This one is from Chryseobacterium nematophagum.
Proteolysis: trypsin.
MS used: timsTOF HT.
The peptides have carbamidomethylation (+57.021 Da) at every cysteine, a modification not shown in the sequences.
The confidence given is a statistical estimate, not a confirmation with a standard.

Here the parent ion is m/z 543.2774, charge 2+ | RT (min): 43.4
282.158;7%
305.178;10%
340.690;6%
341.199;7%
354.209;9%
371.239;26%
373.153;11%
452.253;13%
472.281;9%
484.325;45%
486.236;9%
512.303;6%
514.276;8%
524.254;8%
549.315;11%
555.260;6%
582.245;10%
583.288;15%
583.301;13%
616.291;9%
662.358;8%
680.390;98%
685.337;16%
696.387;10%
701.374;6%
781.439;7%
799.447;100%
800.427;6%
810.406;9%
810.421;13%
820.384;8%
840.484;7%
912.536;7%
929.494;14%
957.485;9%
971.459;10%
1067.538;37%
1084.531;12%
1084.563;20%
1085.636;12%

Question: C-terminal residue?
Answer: K, that is, lysine.

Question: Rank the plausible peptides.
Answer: QFNLMFGTK (confidence 99%)

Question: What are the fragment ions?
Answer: y3 (305.178) | b3-17 (373.153) | y4 (452.253) | b4-17 (486.236) | y5 (583.288) | b5-18 (616.291) | y6 (696.387) | y7 (810.421) | b7-18 (820.384) | y8 (957.485)

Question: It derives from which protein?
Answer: Glycine--tRNA ligase (glyQS, A0A3M7TDB9), residues 194 to 202.

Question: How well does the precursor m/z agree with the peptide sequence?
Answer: The expected m/z is 543.2761, making the error +2.5 ppm.

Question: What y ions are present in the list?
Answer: y3, y4, y5, y6, y7 and y8.